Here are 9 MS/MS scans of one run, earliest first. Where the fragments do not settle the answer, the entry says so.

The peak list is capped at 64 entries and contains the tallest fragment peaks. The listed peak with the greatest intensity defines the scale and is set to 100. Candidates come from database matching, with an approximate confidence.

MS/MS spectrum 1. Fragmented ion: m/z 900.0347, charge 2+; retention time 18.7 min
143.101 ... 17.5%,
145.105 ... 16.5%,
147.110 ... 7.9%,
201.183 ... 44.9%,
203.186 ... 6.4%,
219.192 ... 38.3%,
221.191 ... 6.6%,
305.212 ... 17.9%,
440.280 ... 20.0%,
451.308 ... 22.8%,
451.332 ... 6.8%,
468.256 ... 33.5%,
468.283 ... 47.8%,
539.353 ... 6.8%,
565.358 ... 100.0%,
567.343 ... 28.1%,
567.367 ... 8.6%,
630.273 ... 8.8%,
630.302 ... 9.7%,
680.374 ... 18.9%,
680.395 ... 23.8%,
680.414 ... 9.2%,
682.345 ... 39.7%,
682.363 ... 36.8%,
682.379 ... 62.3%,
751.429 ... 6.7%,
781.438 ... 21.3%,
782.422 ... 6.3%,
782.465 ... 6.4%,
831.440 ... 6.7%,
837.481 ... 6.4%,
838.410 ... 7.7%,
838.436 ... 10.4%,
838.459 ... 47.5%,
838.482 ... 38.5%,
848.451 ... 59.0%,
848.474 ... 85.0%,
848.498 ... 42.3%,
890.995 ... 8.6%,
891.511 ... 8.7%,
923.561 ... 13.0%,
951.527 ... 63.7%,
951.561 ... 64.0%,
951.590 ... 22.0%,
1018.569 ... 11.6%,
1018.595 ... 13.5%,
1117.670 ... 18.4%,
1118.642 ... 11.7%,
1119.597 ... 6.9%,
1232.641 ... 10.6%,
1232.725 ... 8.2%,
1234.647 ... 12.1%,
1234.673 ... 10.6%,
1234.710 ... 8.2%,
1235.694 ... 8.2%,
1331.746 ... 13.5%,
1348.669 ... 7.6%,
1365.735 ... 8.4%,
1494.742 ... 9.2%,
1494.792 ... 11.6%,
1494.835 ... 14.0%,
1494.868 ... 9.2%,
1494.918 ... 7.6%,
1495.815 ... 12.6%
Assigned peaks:
565.358,y2
468.283,b1
567.343,b2
682.379,b3
781.438,b4
838.459,b5
951.561,b6
440.280,a1
539.353,a2
890.995,p-NH3++
305.212,tag ion
ID: (+304.21)-YVN(+0.98)VGIPANNK(+304.21) via the M+1 peak [0.50]; alternatively (+304.21)-YVNVGIPAN(+0.98)NK(+304.21) via the M+1 peak [0.35]
Taxon: Arachis hypogaea | Precursor neutral mass: 1798.055 Da (M+1 peak)

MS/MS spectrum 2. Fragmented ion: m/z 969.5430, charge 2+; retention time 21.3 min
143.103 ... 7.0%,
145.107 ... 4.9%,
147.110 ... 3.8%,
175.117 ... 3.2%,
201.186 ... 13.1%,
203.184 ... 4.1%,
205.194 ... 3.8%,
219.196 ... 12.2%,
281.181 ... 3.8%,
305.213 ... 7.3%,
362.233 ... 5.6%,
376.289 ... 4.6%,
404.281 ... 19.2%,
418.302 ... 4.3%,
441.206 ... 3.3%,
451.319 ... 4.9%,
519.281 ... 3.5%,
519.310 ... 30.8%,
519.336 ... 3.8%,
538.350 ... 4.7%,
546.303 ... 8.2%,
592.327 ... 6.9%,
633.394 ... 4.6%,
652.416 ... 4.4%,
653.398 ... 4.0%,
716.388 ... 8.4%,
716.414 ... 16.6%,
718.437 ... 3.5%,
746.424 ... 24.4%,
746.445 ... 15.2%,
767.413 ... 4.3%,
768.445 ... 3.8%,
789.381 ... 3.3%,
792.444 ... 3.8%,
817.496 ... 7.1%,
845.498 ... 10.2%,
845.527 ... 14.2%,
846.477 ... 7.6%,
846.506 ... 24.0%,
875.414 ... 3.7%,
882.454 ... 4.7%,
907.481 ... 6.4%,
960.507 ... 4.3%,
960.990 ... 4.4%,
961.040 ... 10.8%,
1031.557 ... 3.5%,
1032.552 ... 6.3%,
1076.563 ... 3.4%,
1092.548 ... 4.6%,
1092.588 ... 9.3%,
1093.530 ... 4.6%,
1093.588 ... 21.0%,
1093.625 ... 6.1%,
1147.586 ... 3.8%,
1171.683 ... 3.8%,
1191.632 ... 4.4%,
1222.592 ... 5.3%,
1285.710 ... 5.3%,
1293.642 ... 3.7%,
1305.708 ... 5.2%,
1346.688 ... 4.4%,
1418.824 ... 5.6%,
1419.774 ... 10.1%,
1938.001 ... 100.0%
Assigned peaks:
451.319,y1
538.350,y2
767.413,y4
882.454,y5
1092.588,y7
1191.632,y8
1305.708,y9
404.281,b1
519.310,b2
746.445,b4
845.498,b5
1285.710,b9
376.289,a1
718.437,a4
305.213,tag ion
846.506,b5 isotope
1093.588,y7 isotope
ID: (+304.21)-VDLNVPLDDNSK(+304.21) via the M+1 peak [0.90]
Modified residues: an iTRAQ 8-plex tag on the N-terminus and an iTRAQ 8-plex tag on K12 | Formula: C70[13C]14H141N21[15N]2O28 | Precursor neutral mass: 1937.071 Da (M+1 peak) | Residues the ladder does not order: P6-L7

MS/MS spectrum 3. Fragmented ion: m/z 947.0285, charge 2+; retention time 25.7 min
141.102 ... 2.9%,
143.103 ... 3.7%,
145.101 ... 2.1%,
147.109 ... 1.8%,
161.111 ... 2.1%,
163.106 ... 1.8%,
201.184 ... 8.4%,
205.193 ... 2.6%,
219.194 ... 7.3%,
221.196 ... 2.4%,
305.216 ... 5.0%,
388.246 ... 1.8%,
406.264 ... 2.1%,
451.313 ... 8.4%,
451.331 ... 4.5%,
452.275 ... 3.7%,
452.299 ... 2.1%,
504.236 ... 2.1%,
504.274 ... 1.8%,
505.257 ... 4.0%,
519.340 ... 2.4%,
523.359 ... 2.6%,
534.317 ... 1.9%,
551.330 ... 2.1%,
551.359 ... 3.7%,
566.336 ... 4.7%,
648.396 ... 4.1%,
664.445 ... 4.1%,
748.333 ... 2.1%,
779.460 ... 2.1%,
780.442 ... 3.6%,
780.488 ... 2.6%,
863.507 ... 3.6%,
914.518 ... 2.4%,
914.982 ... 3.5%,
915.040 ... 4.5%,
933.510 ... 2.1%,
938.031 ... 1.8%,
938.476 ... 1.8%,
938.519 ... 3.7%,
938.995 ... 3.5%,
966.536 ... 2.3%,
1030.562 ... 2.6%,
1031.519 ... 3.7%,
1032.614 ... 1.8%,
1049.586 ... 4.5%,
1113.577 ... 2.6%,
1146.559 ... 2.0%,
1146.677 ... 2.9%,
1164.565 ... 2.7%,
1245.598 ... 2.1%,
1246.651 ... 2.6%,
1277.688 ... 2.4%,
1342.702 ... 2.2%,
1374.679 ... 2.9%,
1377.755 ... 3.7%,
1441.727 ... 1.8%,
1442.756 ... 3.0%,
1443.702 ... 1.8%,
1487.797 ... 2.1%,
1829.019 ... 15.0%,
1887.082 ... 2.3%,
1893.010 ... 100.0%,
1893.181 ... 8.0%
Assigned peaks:
451.313,y1
566.336,y2
780.488,y4
1113.577,y7
452.275,b1
551.359,b2
664.445,b3
779.460,b4
1441.727,b10
1277.688,y9-CH4SO
523.359,a2
914.518,p-CH4SO++
ID: (+304.21)-FVLDGEM(+15.99)TIDK(+304.21) via the M+1 peak [0.70]; alternatively anything else [0.30]
Precursor neutral mass: 1892.042 Da (M+1 peak)

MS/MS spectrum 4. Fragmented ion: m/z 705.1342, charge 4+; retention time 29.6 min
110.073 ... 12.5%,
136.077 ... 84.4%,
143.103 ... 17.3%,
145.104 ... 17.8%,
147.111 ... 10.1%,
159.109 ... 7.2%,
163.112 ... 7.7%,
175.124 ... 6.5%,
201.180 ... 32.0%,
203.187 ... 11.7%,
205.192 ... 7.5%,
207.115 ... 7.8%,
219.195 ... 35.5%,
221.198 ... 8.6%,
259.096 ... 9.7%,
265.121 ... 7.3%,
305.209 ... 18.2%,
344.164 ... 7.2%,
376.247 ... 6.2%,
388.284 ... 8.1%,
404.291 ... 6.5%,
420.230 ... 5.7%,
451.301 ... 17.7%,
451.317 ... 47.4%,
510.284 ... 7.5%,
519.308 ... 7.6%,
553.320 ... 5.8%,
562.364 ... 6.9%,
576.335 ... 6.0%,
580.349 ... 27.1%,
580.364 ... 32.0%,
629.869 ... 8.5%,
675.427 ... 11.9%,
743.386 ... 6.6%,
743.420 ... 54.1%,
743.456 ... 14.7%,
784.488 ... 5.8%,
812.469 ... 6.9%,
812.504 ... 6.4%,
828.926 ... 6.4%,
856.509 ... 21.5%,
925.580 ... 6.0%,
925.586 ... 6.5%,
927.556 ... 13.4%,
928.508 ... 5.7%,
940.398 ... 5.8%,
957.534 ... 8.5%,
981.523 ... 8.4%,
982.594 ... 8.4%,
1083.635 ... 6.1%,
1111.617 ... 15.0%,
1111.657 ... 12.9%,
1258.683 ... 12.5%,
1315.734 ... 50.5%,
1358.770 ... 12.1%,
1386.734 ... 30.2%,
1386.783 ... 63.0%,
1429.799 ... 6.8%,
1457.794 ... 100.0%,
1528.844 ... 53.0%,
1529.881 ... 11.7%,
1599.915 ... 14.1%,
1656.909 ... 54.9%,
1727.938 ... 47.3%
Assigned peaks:
451.317,y1
580.364,y2
743.420,y3
856.509,y4
927.556,y5
675.427,b3
812.504,b4
925.580,b5
982.594,b6
1111.657,b7
629.869,b8++
1315.734,b9
1386.783,b10
1457.794,b11
1528.844,b12
510.284,b12+++
1656.909,b14
1727.938,b15
981.523,b17++
743.386,y12-NH3++
1358.770,a10
110.073,imm H
136.077,imm Y
ID: K(+304.21)LEHLGEFGAAAAGAYALYEK(+304.21) [0.99]
Modified residues: an iTRAQ 8-plex tag on K1 and an iTRAQ 8-plex tag on K21 | Formula: C116[13C]14H201N31[15N]2O36 | Precursor neutral mass: 2816.508 Da | Residues the ladder does not order: K1-E3, A13-G14

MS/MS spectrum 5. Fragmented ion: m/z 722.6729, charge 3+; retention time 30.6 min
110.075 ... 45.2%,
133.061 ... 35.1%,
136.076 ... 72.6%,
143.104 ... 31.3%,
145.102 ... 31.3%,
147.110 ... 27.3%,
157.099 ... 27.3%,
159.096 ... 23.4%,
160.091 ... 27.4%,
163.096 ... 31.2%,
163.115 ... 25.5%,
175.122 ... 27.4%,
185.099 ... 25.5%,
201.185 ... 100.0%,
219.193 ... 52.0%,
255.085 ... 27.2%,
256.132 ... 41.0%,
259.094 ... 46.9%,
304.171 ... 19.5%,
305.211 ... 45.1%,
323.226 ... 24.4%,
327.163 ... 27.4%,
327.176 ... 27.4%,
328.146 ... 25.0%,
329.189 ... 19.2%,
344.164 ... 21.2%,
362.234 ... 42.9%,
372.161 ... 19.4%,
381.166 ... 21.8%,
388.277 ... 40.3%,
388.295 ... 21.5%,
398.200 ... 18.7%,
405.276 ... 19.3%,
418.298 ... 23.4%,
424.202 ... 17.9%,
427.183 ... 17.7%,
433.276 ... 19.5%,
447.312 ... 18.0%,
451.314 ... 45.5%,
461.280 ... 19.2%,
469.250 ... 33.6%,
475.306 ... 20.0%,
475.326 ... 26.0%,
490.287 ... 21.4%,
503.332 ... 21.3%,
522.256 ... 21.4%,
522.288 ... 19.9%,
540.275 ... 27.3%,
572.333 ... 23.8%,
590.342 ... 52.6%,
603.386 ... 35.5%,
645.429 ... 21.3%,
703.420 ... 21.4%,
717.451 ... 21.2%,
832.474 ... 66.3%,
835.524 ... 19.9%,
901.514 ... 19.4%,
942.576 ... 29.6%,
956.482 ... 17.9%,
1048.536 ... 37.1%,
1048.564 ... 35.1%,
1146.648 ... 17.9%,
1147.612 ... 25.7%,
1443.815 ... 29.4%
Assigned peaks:
133.061,y1
590.342,b3
703.420,b4
832.474,b5
1048.536,b7
1147.612,b8
572.333,b3-H2O
475.326,a2
305.211,tag ion
ID: (+304.21)-PTSLESEVLDNNEDADN [0.85]; alternatively anything else [0.15]
Modified residues: an iTRAQ 8-plex tag on the N-terminus | Formula: C81[13C]7H140N23[15N]O39 | Precursor neutral mass: 2164.997 Da | Residues the ladder does not order: P1-S3, S6-E7, L9-D16

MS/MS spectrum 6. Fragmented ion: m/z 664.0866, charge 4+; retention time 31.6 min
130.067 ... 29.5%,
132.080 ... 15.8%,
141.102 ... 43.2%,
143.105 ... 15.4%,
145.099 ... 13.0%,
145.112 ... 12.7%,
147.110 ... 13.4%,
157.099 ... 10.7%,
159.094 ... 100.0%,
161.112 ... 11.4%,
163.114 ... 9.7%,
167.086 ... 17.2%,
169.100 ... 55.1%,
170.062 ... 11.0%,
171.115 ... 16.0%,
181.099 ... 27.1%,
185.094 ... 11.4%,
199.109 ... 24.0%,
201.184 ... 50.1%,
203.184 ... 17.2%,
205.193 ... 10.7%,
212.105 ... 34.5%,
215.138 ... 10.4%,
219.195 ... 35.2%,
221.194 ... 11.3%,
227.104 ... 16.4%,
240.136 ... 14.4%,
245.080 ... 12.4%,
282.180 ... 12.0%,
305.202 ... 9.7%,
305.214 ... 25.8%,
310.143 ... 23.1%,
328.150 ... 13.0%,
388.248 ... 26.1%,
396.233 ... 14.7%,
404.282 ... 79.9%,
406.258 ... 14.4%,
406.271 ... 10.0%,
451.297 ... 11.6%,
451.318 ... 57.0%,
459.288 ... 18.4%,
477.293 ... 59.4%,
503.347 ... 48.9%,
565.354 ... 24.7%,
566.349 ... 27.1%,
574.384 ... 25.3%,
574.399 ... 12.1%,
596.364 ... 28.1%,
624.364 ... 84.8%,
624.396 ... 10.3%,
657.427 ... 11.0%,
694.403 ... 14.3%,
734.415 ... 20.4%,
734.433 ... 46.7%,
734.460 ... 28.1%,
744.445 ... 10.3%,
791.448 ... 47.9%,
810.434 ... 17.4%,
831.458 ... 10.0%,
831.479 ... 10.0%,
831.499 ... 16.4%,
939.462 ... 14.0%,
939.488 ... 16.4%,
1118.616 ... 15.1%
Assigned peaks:
451.318,y1
565.354,y2
694.403,y3
791.448,y4
396.233,y4++
1118.616,y7
406.258,b1
477.293,b2
624.364,b3
810.434,b4
939.488,b5
459.288,b2-H2O
596.364,a3
282.180,internal-PAL
328.150,internal-PTE
159.094,imm W
305.214,tag ion
ID: (+304.21)-TAFWENEAPALPTEPENK(+304.21) via the M+1 peak [0.40]; alternatively (+304.21)-TAFWEN(+0.98)EAPALPTEPENK(+304.21) [0.40]; alternatively anything else [0.20]
The extra dalton could be deamidation or an isotope peak.
Precursor neutral mass: 2652.317 Da (M+1 peak)

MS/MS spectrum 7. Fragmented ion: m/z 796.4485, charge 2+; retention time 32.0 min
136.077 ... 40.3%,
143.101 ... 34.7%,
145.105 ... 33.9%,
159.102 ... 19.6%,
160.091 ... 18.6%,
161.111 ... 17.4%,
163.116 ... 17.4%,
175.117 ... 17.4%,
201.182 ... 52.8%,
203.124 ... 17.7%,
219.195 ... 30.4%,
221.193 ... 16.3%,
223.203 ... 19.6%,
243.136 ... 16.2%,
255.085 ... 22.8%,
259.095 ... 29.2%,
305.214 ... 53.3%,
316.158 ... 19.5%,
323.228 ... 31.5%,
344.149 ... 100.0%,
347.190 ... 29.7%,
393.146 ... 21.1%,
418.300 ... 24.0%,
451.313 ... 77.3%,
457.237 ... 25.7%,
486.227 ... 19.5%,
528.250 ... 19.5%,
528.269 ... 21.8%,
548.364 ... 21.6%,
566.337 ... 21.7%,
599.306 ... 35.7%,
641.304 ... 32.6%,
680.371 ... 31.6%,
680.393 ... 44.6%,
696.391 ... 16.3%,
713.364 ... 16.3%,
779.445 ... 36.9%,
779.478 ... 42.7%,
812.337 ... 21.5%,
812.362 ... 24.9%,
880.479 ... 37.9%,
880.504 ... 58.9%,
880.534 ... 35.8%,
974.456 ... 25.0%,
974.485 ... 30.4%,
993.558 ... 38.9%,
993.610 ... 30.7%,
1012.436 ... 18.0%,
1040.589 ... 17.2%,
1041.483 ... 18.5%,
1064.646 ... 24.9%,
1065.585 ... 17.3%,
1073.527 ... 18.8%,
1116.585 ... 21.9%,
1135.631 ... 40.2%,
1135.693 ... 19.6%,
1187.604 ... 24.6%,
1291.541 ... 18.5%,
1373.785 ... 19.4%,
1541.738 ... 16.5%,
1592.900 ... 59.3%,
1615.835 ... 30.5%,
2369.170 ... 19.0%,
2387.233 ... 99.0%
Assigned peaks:
451.313,y1
566.337,y2
680.393,y3
779.445,y4
880.504,y5
1064.646,y7
344.149,b3
457.237,b4
528.269,b5
599.306,b6
305.214,tag ion
ID: DDLIAALTVNDK(+304.21) [0.99]
Modified residues: an iTRAQ 8-plex tag on K12 | Formula: C62[13C]7H118N17[15N]O24 | Precursor neutral mass: 1590.882 Da | Residues the ladder does not order: D1-L3

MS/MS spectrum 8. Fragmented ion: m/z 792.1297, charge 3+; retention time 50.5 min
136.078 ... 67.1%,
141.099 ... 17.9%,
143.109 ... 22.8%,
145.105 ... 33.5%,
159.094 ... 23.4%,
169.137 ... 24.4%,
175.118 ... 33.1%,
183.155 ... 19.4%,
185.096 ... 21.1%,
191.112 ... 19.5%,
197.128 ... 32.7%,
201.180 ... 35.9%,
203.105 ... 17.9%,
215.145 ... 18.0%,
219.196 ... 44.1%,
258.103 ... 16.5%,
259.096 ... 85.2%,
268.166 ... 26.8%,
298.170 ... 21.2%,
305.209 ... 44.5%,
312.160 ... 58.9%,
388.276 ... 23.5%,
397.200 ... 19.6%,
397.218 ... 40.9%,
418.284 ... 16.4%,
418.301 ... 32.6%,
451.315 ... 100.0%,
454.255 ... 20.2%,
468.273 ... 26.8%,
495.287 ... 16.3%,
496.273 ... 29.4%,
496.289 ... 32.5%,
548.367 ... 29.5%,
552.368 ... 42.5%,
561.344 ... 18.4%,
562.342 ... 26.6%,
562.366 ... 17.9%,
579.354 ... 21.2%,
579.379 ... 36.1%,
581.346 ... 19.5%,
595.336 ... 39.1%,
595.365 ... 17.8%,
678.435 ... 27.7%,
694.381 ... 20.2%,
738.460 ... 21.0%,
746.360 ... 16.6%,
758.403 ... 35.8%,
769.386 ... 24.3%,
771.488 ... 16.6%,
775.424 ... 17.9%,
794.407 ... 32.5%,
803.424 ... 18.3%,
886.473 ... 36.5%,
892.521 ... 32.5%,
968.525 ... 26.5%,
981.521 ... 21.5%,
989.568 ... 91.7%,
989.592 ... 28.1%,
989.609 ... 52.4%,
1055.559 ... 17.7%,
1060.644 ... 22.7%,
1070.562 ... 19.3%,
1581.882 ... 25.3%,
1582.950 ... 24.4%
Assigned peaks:
451.315,y1
579.379,y2
678.435,y3
989.592,y6
1060.644,y7
203.105,b2
1581.882,b16
562.342,y2-NH3
298.170,b3-H2O
694.381,b7-H2O
892.521,b9-H2O
1055.559,b10-H2O
268.166,internal-PVA
496.273,internal-PVAEV
136.078,imm Y
ID: TTIPVAEVVYGALAPVDVQK(+304.21) [0.90]
Modified residues: an iTRAQ 8-plex tag on K20 | Formula: C102[13C]7H180N25[15N]O32 | Taxon: Arachis hypogaea | Precursor neutral mass: 2373.367 Da | Residues the ladder does not order: I3-L13, P15-V16

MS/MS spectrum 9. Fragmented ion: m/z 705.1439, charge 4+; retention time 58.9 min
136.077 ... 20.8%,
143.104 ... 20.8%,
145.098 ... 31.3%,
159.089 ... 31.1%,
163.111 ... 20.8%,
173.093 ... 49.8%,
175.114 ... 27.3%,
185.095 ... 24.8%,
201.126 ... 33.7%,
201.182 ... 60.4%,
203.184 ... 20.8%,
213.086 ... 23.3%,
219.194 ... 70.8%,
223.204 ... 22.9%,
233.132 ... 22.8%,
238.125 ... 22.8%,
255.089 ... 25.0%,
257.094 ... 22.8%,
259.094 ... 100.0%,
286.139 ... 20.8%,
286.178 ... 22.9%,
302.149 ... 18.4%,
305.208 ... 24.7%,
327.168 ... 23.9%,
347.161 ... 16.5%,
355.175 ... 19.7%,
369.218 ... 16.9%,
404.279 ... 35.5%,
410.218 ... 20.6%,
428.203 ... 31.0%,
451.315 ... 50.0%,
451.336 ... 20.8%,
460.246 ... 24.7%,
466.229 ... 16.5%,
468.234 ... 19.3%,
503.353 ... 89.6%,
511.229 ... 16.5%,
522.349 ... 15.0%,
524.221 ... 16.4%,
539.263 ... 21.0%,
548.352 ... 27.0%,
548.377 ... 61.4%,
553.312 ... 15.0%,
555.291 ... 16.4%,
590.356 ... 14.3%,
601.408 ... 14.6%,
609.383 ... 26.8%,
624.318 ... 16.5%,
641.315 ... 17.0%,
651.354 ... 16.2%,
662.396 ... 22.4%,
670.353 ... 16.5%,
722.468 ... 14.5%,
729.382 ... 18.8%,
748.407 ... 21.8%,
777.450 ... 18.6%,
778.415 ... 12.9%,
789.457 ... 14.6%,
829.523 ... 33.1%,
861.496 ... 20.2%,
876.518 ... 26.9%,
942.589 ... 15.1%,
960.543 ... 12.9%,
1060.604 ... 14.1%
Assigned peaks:
451.315,y1
548.377,y2
777.450,y4
876.518,y5
173.093,b2
286.178,b3
729.382,b8
145.098,a2
ID: TALVDAASVSLLLTTTEAAIVDNPK(+304.21) [0.90]
Modified residues: an iTRAQ 8-plex tag on K25 | Formula: C117[13C]7H213N30[15N]O42 | Precursor neutral mass: 2816.546 Da | Residues the ladder does not order: T1-A2, V4-S8, V9-I20, D22-N23

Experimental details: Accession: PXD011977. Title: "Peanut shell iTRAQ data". Sample: Arachis hypogaea. Sample conditions: run type: fraction series; material: shell; extract: high-pH reversed-phase peptide fraction; itraq channels: mixed treatment conditions. The peptides result from digestion with trypsin. Data acquired on TripleTOF 5600.